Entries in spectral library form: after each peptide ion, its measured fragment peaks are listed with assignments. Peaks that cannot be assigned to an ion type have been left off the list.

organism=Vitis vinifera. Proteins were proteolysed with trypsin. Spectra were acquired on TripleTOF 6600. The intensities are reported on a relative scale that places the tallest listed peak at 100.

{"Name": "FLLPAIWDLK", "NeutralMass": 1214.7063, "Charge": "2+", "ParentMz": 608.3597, "ms2": [[120.081,100,"immonium F"],[130.082,9,"y(1)-NH3"],[141.103,9,"internal PA-CO"],[169.099,17,"internal PA"],[233.169,94,"a(2)"],[260.194,25,"y(2)"],[261.157,74,"b(2)"],[375.228,9,"y(3)"],[421.740,52,"y(7)++"],[561.300,25,"y(4)"],[583.287,17,"internal PAIWD"],[674.387,9,"y(5)"],[696.369,9,"internal PAIWDL"],[745.423,17,"y(6)"],[824.473,17,"y(7)-H2O"],[842.472,69,"y(7)"],[955.563,46,"y(8)"]]}
Match confidence: 0.99

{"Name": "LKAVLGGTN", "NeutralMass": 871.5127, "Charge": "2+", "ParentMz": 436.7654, "ms2": [[133.061,100,"y(1)"],[171.112,4,"internal AV"],[216.098,17,"y(2)-H2O"],[217.082,5,"y(2)-NH3"],[228.134,5,"internal LGG"],[234.108,18,"y(2)"],[242.186,19,"b(2)"],[273.119,8,"y(3)-H2O"],[284.196,4,"internal AVL"],[291.129,4,"y(3)"],[299.206,5,"internal KAV"],[313.222,5,"b(3)"],[327.202,26,"internal VLGG"],[329.181,5,"internal LGGT"],[330.141,46,"y(4)-H2O"],[331.140,4,"y(4)-H2O isotope"],[341.217,3,"internal AVLG"],[348.151,18,"y(4)"],[384.295,4,"a(4)"],[412.291,26,"b(4)"],[427.758,19,"precursor-H2O++"],[443.224,10,"y(5)-H2O"],[444.211,4,"y(5)-NH3"],[461.234,29,"y(5)"],[497.379,4,"a(5)"],[525.374,27,"b(5)"],[582.394,5,"b(6)"],[613.329,8,"y(7)-H2O"],[631.339,9,"y(7)"],[639.417,8,"b(7)"],[722.455,8,"b(8)-H2O"],[740.466,27,"b(8)"],[759.435,6,"y(8)"]]}
Match confidence: 0.99

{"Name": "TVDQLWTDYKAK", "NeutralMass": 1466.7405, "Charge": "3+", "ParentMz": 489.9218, "ms2": [[101.070,9,"immonium Q"],[129.102,11,"y(1)-H2O"],[159.092,20,"immonium W"],[173.129,100,"a(2)"],[201.125,22,"b(2)"],[218.149,4,"y(2)"],[244.095,37,"internal DQ"],[346.250,4,"y(3)"],[357.178,12,"internal DQL"],[444.212,6,"b(4)"],[456.242,5,"y(7)++"],[509.313,6,"y(4)"],[512.780,5,"y(8)++"],[568.301,5,"y(9)-NH3++"],[624.337,8,"y(5)"],[625.320,6,"y(10)-H2O++"],[625.806,4,"b(10)++"],[634.325,64,"y(10)++"],[683.846,7,"y(11)++"],[725.385,27,"y(6)"],[893.468,4,"y(7)-H2O"],[911.466,20,"y(7)"],[1024.549,8,"y(8)"]]}
Match confidence: 0.99

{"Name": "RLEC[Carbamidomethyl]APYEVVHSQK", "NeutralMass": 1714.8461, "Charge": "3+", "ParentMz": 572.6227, "ms2": [[257.160,8,"y(2)-H2O"],[280.132,8,"b(4)++"],[349.208,8,"y(6)++"],[390.165,22,"internal PYE"],[399.237,8,"b(3)"],[413.725,8,"y(7)++"],[499.267,15,"y(4)"],[543.793,15,"y(9)++"],[559.259,22,"b(4)"],[598.308,15,"y(5)"],[602.305,49,"a(5)"],[630.298,100,"b(5)"],[631.309,28,"b(5) isotope"],[697.394,22,"y(6)"],[826.449,34,"y(7)"],[890.410,15,"b(7)"],[989.505,22,"y(8)"],[990.492,15,"y(8) isotope"],[1019.459,15,"b(8)"]]}
Match confidence: 0.99